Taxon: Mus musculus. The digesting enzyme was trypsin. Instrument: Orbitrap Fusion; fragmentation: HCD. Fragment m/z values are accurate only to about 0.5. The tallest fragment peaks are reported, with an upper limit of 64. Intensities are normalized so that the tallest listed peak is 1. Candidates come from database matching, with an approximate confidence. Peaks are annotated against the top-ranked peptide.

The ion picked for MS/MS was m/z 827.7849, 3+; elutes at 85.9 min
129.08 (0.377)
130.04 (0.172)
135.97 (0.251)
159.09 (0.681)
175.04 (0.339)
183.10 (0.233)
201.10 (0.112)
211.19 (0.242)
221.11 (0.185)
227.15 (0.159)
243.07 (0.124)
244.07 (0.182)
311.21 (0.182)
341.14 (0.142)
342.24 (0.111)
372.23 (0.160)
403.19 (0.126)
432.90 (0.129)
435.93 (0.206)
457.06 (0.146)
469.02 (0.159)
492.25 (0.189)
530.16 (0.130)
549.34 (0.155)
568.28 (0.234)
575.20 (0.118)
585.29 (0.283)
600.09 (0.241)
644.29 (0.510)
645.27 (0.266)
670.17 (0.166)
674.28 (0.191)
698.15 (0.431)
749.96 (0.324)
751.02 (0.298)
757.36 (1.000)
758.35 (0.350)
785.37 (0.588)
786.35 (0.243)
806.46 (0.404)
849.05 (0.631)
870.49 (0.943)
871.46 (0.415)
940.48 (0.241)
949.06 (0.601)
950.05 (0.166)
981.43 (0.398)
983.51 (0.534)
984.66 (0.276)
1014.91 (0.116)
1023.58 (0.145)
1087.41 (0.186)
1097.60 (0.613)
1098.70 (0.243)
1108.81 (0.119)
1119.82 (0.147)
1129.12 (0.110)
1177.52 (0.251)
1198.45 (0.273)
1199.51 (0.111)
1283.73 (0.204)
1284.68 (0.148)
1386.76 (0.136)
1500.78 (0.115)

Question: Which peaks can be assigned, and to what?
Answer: y1 +R 175.04, y4 +QVK 530.16, y5 +N 644.29, y6 +L 757.36, y7 +L 870.49, y7 2+ 435.93, y8 +L 983.51, y8 2+ 492.25, y9 +N 1097.60, y9 2+ 549.34, y10 +W 1283.73, y11 +C 1386.76, y12 +N 1500.78, y14 2+ +PV 849.05, y16 2+ +LS 949.06, y19 2+ +QNV 1119.82, y20 2+ +D 1177.52, b2 +KD 244.07, b3 +Q 372.23, b5 +NV 585.29, b7 +LS 785.37, b9 +PV 981.43, b11 +NC 1198.45, b11 2+ 600.09, b13 2+ +WN 749.96, b14 2+ +L 806.46, b5-NH3 568.28, imm W 159.09, y5 iso1 645.27, y6 iso1 758.35, b7 iso1 786.35, y7 iso1 871.46, y8 iso1 984.66, y9 iso1 1098.70, b11 iso1 1199.51, y10 iso1 1284.68

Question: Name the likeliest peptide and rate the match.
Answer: KDQNVLSPVNCWNLLLNQVKR (confidence 99%)

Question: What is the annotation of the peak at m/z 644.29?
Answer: m/z 644.29 = y5; the last 5 residues (NQVKR), charge 1+.

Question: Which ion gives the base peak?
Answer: m/z 757.36 corresponds to y6, i.e. the last 6 residues (LNQVKR), charge 1+.